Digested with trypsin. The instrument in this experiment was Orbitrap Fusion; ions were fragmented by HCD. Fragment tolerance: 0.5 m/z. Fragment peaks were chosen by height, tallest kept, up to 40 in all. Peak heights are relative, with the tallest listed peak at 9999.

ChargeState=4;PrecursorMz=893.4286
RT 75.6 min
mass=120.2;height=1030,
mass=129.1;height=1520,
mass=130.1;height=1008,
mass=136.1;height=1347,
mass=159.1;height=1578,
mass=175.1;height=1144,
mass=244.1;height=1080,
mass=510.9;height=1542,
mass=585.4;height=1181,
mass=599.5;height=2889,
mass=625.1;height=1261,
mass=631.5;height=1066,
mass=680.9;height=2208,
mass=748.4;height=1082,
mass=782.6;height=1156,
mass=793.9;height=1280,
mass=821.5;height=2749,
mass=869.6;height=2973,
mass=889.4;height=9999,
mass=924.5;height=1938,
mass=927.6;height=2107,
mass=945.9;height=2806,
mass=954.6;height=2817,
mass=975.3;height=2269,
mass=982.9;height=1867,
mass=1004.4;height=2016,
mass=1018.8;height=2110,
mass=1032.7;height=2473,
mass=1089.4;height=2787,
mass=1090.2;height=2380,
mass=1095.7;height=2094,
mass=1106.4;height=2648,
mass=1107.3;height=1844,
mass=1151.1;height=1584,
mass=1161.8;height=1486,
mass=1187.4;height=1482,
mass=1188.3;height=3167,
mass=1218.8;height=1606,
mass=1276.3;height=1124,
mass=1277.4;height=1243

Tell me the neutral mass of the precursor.
Subtract 1.00728 from the m/z and multiply the result by 4: 3569.685 Da.

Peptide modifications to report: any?
No, there is none to report.

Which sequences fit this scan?
TREMEQNNGHYFDTAIVNSDLDKAYQELLR (99%)

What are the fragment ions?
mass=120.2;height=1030 imm F,
mass=129.1;height=1520 none,
mass=130.1;height=1008 none,
mass=136.1;height=1347 imm Y,
mass=159.1;height=1578 none,
mass=175.1;height=1144 y1,
mass=244.1;height=1080 none,
mass=510.9;height=1542 y8++,
mass=585.4;height=1181 none,
mass=599.5;height=2889 b10++,
mass=625.1;height=1261 y10++,
mass=631.5;height=1066 none,
mass=680.9;height=2208 b11++,
mass=748.4;height=1082 none,
mass=782.6;height=1156 none,
mass=793.9;height=1280 none,
mass=821.5;height=2749 y6,
mass=869.6;height=2973 none,
mass=889.4;height=9999 none,
mass=924.5;height=1938 y16++,
mass=927.6;height=2107 none,
mass=945.9;height=2806 none,
mass=954.6;height=2817 b16++,
mass=975.3;height=2269 y17++,
mass=982.9;height=1867 none,
mass=1004.4;height=2016 b17++,
mass=1018.8;height=2110 y26+++,
mass=1032.7;height=2473 y18++,
mass=1089.4;height=2787 none,
mass=1090.2;height=2380 none,
mass=1095.7;height=2094 none,
mass=1106.4;height=2648 y19++,
mass=1107.3;height=1844 none,
mass=1151.1;height=1584 none,
mass=1161.8;height=1486 b20++,
mass=1187.4;height=1482 y20++,
mass=1188.3;height=3167 none,
mass=1218.8;height=1606 b21++,
mass=1276.3;height=1124 b22++,
mass=1277.4;height=1243 none

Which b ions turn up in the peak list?
b10, b11, b16, b17, b20, b21 and b22.

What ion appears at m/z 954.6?
Assignment for m/z 954.6: b16++, i.e. the first 16 residues (TREMEQNNGHYFDTAI), charge 2+.